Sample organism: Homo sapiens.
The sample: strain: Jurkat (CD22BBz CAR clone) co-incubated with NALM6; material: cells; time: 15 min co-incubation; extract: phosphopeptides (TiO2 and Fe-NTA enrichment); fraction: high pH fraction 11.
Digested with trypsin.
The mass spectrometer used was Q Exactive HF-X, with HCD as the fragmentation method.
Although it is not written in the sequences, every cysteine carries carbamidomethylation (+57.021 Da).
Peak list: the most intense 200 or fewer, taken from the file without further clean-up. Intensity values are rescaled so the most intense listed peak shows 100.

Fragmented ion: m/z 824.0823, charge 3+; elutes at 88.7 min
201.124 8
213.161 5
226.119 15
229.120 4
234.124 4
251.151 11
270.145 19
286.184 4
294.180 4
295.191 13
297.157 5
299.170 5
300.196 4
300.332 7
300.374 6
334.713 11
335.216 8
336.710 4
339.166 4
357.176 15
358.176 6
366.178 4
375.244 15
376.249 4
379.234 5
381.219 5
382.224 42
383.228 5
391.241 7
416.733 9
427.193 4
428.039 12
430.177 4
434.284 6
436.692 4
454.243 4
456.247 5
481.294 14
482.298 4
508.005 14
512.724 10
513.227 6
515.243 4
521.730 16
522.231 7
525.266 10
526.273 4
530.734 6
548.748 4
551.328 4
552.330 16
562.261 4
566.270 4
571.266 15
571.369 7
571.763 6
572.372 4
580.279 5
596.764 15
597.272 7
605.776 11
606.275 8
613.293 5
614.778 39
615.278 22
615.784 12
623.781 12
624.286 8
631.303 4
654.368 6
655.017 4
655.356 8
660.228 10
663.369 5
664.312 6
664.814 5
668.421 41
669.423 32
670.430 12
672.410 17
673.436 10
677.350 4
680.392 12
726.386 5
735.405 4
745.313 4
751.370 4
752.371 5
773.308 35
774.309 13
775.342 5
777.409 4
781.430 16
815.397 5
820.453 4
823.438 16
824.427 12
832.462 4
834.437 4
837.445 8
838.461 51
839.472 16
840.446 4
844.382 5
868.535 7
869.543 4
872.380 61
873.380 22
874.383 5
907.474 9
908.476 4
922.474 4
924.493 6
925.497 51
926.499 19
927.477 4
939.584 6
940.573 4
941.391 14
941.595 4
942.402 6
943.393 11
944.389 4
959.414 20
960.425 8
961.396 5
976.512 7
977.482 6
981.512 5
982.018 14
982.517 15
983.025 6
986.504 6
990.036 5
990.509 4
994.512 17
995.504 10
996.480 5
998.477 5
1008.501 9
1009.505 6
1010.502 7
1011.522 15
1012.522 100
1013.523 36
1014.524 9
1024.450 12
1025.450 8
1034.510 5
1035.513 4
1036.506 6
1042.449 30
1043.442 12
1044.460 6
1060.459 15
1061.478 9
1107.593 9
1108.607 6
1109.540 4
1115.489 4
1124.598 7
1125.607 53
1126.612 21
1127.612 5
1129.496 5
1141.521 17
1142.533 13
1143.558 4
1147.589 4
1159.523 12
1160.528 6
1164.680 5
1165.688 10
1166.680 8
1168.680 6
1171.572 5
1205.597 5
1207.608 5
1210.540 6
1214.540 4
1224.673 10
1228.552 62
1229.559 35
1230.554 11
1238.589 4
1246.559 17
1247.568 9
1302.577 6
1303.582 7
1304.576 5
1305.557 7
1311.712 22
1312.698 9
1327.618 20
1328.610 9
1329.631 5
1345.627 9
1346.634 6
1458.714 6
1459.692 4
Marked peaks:
int(TV)	201.124
int(IV)	213.161
int(DI)	229.120
y3+	295.191
int(QAV)	299.170
y4+	382.224
y4+ iso1	383.228
b3+	430.177
b7++	436.692
y10-H2O++	454.243
y5+	481.294
y5+ iso1	482.298
b9-H2O++	521.730
b9-H2O++ iso1	522.231
b9++	530.734
y6+	552.330
b10-H2O++	571.266
b10-H2O++ iso1	571.763
b11-H2O++	614.778
b11-H2O++ iso1	615.278
b11-H2O++ iso2	615.784
b11++	623.781
b11++ iso1	624.286
b5+	660.228
y7-NH3+	663.369
b12-H2O++	664.312
b12-H2O++ iso1	664.814
y7+	680.392
a6+	745.313
b6+	773.308
b6+ iso1	774.309
y8+	781.430
y9-H2O+	820.453
y9+	838.461
y9+ iso1	839.472
a7+	844.382
b7+	872.380
b7+ iso1	873.380
b7+ iso2	874.383
y10-H2O+	907.474
y10-H2O+ iso1	908.476
y10+	925.497
y10+ iso1	926.499
b8+	959.414
b8+ iso1	960.425
y11-H2O+	994.512
y11-NH3+	995.504
y11+	1012.522
y11+ iso1	1013.523
y11+ iso2	1014.524
b20-NH3++	1036.506
b9-H2O+	1042.449
b9+	1060.459
y12-H2O+	1107.593
y12+	1125.607
y12+ iso1	1126.612
y12+ iso2	1127.612
b10-H2O+	1141.521
b10-H2O+ iso1	1142.533
b10+	1159.523
b10+ iso1	1160.528
y13+	1224.673
b11-H2O+	1228.552
b11-H2O+ iso1	1229.559
b11-H2O+ iso2	1230.554
b11+	1246.559
b11+ iso1	1247.568
y14+	1311.712
b12-H2O+	1327.618
b12+	1345.627
b12+ iso1	1346.634
b13+	1458.714
Proposed sequence: YEHDDIVSTVSVLSSGTQAVSGSK[+4.0251] (secure, 99%)
Formula: C104H164[2H]4N28O41; Calculated mass: 2469.2173 Da; Explained intensity: 56%; Cleavages seen: 18 of 23; Protein match: Methylosome protein WDR77 (WDR77, Q9BQA1); Position in protein: 122-145; Precursor neutral mass: 2469.225 Da